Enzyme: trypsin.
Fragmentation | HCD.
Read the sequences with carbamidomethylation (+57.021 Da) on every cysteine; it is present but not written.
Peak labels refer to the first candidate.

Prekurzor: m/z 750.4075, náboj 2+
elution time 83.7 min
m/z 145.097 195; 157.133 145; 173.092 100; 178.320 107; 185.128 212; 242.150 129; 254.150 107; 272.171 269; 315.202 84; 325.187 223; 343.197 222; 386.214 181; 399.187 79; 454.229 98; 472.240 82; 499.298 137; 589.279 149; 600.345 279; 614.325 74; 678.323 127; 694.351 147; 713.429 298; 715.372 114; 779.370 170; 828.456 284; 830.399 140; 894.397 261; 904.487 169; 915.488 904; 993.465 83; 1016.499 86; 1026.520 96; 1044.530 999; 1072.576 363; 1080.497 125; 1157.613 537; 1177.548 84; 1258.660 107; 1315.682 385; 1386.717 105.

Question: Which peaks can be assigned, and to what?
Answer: 272.171 -> y2+, 386.214 -> y3+, 499.298 -> y4+, 600.345 -> y5+, 713.429 -> y6+, 828.456 -> y7+, 915.488 -> y8+, 1044.530 -> y9+, 1157.613 -> y10+, 1258.660 -> y11+, 1315.682 -> y12+, 1386.717 -> y13+, 185.128 -> b2+, 242.150 -> b3+, 343.197 -> b4+, 1026.520 -> y9-H2O+, 325.187 -> b4-H2O+, 157.133 -> a2+, 315.202 -> a4+

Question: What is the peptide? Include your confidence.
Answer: {"IAGTLESDLTLNPR": "very high"}

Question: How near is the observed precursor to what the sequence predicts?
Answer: m/z (calc) = 750.4068; error = +0.9 ppm.

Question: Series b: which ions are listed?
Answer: b2, b3 and b4.